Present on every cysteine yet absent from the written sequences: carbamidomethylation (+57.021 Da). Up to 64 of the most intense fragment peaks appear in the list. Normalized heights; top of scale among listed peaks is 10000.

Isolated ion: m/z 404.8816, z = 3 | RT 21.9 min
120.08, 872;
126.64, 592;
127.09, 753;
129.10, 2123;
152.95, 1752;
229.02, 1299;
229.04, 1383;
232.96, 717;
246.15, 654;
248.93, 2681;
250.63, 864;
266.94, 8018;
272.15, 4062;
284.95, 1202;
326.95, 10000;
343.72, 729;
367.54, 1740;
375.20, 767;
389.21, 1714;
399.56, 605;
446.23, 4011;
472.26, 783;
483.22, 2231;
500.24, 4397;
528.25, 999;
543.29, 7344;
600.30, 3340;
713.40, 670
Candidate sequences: {"KGEGQLGPAERA": "99%"}
PTMs: none
Calculated mass: 1211.6258 Da
Mass error: -2.4 ppm
Share of listed intensity explained: 43%
Bonds covered: 6 of 11
Protein: Elongation factor 2 (EEF2, P13639)
Taxon: Homo sapiens
Observed mass: 1211.623 Da
Stretches of unproven order: K1-Q5, R11-A12
Assignments: {"543.29": "y5", "500.24": "b5", "272.15": "y5^2", "446.23": "y4", "600.30": "y6", "483.22": "b5-NH3", "250.63": "b5^2", "375.20": "y3", "713.40": "y7", "246.15": "y2"}

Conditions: This sample is of Homo sapiens origin. Sample details: material: frontal cortex; clinical group: Alzheimer's disease. Peptides were produced with Lys-N as the protease. Instrument used: Orbitrap Eclipse. Fragmentation used: HCD.